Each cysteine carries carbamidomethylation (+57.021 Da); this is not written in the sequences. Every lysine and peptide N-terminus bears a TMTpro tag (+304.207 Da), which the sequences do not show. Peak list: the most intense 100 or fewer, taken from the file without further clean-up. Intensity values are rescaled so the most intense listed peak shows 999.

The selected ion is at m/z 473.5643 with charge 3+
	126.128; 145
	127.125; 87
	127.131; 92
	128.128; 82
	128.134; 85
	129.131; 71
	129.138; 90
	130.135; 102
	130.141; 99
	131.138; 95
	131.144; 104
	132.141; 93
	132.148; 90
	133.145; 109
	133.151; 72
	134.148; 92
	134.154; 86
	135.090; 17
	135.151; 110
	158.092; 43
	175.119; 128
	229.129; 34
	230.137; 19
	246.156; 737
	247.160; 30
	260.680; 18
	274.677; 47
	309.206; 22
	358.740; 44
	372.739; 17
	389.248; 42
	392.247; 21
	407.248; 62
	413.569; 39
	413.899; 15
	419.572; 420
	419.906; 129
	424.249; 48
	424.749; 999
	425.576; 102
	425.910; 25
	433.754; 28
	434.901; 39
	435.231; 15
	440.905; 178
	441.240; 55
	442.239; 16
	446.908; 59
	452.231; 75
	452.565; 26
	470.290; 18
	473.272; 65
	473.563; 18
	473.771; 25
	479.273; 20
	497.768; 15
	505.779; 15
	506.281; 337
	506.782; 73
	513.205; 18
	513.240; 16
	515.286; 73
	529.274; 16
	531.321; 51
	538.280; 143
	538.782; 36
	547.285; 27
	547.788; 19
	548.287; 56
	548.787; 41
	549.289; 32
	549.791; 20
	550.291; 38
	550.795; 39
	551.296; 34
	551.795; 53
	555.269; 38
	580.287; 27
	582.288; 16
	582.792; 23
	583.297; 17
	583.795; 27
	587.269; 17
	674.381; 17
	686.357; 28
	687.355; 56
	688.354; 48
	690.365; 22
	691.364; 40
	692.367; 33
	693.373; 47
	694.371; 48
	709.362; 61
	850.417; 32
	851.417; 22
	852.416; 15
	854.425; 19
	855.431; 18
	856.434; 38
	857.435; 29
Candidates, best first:
1) SRPVS[Phospho]M[Oxidation]DAR [0.99]
Modified residues: phosphorylation on S5 and oxidation on M6
Monoisotopic mass: 1417.6710 Da
Error: +0.1 ppm
Protein: Serine/threonine-protein kinase 10 (STK10, O94804)
Protein positions: 413-421
Precursor neutral mass: 1417.671 Da
Order taken from the database: P3-V4, S5-D7
Assignments: {"175.119": "y_1+", "246.156": "y_2+", "392.247": "b_1+", "274.677": "b_2++", "372.739": "b_4++", "587.269": "b_7++", "158.092": "y_1-NH3+", "229.129": "y_2-NH3+", "531.321": "b_2-NH3+", "407.248": "b_5-H3PO4++", "538.280": "b_7-H3PO4++", "440.905": "parent-H3PO4+++", "452.231": "parent-CH4SO+++", "473.563": "parent+++", "126.128": "reporter", "127.125": "reporter", "127.131": "reporter", "128.128": "reporter", "128.134": "reporter", "129.131": "reporter", "129.138": "reporter", "130.135": "reporter", "130.141": "reporter", "131.138": "reporter", "131.144": "reporter", "132.141": "reporter", "132.148": "reporter", "133.145": "reporter", "133.151": "reporter", "134.148": "reporter", "134.154": "reporter", "135.151": "reporter", "247.160": "y_2+ isotope", "441.240": "parent-H3PO4+++ isotope", "452.565": "parent-CH4SO+++ isotope", "538.782": "b_7-H3PO4++ isotope"}

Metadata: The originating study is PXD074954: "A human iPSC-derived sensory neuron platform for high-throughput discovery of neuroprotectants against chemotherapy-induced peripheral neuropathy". The sample was obtained from Homo sapiens. Sample details: run type: fraction series; extract: Fe-NTA phosphopeptide enrichment; fraction: 9. Enzymatic digestion was performed using trypsin. Acquired on Orbitrap Ascend with HCD.